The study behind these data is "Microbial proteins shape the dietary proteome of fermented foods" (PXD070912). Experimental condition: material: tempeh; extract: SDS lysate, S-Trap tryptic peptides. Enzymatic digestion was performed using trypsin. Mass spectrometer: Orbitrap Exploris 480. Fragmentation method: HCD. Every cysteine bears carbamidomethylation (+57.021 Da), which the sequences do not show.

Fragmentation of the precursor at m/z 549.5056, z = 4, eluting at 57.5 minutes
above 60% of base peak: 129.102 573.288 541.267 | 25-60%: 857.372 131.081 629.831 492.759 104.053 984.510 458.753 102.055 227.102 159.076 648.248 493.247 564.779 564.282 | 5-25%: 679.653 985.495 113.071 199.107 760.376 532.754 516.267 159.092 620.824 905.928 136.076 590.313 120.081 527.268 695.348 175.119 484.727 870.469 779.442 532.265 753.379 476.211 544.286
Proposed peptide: GTPEYEEMINN(+0.98)HEKAYLR (0.90) or GTPEYEEMIN(+0.98)NHEKAYLR (0.10)
The peaks do not settle the modification site.
Modified residues: deamidation on N11; Calculated monoisotopic mass: 2194.0001 Da; Mass error: -3.1 ppm; Bonds covered: 9 of 17; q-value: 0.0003; Observed mass: 2193.993 Da; Order taken from the database: G1-T2, P3-E4, Y5-E7, E13-L17
Assignments under the best match: 175.119 = y(1) +R | 779.442 = y(6) | 458.753 = y(7)^2 +H | 516.267 = y(8)^2 +N(+0.98) | 573.288 = y(9)^2 +N | 629.831 = y(10)^2 +I | 695.348 = y(11)^2 +M | 905.928 = y(14)^2 +YEE | 679.653 = y(16)^3 +PE | 159.076 = b(2) +GT | 564.282 = y(9)-H2O^2 | 564.779 = y(9)-NH3^2 | 620.824 = y(10)-H2O^2 | 131.081 = a(2) | 199.107 = internal TP | 227.102 = internal PE | 648.248 = internal PEYEE | 102.055 = imm(E) | 104.053 = imm(M) | 136.076 = imm(Y)